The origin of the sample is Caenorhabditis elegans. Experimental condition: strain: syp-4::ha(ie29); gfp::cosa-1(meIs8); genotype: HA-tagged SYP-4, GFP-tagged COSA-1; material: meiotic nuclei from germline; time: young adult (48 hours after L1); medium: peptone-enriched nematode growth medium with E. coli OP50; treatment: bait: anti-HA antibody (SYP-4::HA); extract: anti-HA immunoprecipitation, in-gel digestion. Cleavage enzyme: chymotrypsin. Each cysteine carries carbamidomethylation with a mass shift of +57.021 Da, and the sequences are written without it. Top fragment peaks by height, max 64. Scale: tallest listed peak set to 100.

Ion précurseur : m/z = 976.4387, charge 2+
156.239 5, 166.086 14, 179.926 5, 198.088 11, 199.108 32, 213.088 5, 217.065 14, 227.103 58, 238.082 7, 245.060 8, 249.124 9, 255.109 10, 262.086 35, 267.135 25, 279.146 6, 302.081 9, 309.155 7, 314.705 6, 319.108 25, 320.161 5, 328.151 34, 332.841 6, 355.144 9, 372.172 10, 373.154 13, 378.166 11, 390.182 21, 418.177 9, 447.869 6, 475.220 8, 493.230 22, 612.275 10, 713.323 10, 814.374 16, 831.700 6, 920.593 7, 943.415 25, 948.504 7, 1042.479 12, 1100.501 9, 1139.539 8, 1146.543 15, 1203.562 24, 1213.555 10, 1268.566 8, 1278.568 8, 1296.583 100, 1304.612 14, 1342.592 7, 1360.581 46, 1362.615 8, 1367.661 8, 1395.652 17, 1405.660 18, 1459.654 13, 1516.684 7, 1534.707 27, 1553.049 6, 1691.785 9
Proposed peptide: M[Oxidation]NGVETTGPARDDVPETF (99%)
Monoisotopic mass: 1950.8629 Da
Mass error: -0.0 ppm
Bonds covered: 11 of 17
Source protein: Sodium/potassium-transporting ATPase subunit beta-1 (nkb-1, Q93235)
Precursor neutral mass: 1950.863 Da
Order taken from the database: M1-N2, P9-D13, P15-E16
What each peak is:
156.239 5 <unassigned>, 166.086 14 <y1>, 179.926 5 <unassigned>, 198.088 11 <b2-CH4SO>, 199.108 32 <unassigned>, 213.088 5 <unassigned>, 217.065 14 <unassigned>, 227.103 58 <unassigned>, 238.082 7 <unassigned>, 245.060 8 <b2-NH3>, 249.124 9 <y2-H2O>, 255.109 10 <b3-CH4SO>, 262.086 35 <b2>, 267.135 25 <y2>, 279.146 6 <unassigned>, 302.081 9 <b3-NH3>, 309.155 7 <unassigned>, 314.705 6 <unassigned>, 319.108 25 <b3>, 320.161 5 <unassigned>, 328.151 34 <PET internal>, 332.841 6 <unassigned>, 355.144 9 <unassigned>, 372.172 10 <unassigned>, 373.154 13 <unassigned>, 378.166 11 <y3-H2O>, 390.182 21 <a4>, 418.177 9 <b4>, 447.869 6 <unassigned>, 475.220 8 <y4-H2O>, 493.230 22 <y4>, 612.275 10 <unassigned>, 713.323 10 <unassigned>, 814.374 16 <unassigned>, 831.700 6 <unassigned>, 920.593 7 <unassigned>, 943.415 25 <unassigned>, 948.504 7 <unassigned>, 1042.479 12 <unassigned>, 1100.501 9 <unassigned>, 1139.539 8 <unassigned>, 1146.543 15 <y10>, 1203.562 24 <y11>, 1213.555 10 <unassigned>, 1268.566 8 <unassigned>, 1278.568 8 <unassigned>, 1296.583 100 <b13-CH4SO>, 1304.612 14 <y12>, 1342.592 7 <unassigned>, 1360.581 46 <b13>, 1362.615 8 <unassigned>, 1367.661 8 <unassigned>, 1395.652 17 <b14-CH4SO>, 1405.660 18 <y13>, 1459.654 13 <b14>, 1516.684 7 <y14-H2O>, 1534.707 27 <y14>, 1553.049 6 <unassigned>, 1691.785 9 <unassigned>